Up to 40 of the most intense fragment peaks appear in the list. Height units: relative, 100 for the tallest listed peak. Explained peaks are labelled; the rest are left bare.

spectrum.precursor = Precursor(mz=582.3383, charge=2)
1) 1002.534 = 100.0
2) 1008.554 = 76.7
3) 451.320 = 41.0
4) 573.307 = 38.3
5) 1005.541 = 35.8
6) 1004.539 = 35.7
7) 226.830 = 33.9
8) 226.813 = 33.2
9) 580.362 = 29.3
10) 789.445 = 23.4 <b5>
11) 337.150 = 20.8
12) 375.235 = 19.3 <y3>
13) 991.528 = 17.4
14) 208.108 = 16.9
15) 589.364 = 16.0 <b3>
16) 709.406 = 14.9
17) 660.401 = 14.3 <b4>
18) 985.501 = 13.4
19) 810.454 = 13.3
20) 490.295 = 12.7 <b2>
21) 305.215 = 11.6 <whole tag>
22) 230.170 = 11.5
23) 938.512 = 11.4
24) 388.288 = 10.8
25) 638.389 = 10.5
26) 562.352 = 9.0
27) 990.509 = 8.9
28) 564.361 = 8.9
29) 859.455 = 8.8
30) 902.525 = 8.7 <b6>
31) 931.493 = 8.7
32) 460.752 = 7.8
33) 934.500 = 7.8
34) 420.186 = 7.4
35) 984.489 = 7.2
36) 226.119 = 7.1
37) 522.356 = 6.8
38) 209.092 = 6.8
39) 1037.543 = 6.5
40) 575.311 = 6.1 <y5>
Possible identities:
* (+304.21)-GQVAELSR - 90%
PTMs: a TMTpro tag on the N-terminus
Elemental formula: C43[13C]7H87N13[15N]2O16
Theoretical neutral mass: 1162.6631 Da
Mass error: -0.9 ppm
Intensity explained: 14%
Cleavages seen: 5 of 7
Protein: 2-dehydro-3-deoxyphosphooctonate aldolase (kdsA, P61653)

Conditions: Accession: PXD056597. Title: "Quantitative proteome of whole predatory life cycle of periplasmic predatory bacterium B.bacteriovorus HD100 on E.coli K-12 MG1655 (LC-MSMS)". Organism(s): Bdellovibrio bacteriovorus HD100. Experimental condition: strain: HD100 and K-12 MG1655; material: cell pellet; genotype: wild type; medium: Ca/HEPES buffer. The peptides result from digestion with trypsin. Acquisition was done on Orbitrap Fusion Lumos.